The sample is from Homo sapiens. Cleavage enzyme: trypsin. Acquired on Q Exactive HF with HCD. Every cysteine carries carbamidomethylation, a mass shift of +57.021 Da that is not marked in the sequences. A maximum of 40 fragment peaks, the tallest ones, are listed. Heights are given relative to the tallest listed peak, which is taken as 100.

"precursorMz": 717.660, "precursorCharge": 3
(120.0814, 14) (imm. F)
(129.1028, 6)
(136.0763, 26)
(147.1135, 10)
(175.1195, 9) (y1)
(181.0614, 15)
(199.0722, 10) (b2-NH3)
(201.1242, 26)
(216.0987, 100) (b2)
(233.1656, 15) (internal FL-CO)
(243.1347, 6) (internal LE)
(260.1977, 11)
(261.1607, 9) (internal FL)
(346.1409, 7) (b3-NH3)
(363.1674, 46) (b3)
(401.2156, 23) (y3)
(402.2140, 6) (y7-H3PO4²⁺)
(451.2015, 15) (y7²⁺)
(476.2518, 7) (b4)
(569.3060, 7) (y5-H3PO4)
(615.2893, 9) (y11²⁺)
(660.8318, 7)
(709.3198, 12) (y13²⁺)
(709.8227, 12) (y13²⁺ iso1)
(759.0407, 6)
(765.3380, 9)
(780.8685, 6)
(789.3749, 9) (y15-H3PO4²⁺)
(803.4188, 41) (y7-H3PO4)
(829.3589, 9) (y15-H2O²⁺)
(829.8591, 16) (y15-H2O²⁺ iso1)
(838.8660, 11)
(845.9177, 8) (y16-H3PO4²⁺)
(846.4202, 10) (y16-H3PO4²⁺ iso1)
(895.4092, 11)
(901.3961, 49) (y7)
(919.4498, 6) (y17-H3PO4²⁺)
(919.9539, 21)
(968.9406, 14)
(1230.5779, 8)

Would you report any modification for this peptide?
Yes. Reportable: phosphorylation on S16.

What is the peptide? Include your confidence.
SQFLEEGMGGTIPHVS[Phospho]PER
Assignment confidence: 0.99

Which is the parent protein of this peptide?
Metalloreductase STEAP2 (STEAP2, Q8NFT2), residues 468 to 486.

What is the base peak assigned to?
The peak at m/z 216.0987 is the ion b2, which here means the first 2 residues (SQ), charge 1+.

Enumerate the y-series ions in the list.
y1, y3, y7, y11 and y13.

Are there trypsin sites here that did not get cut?
No.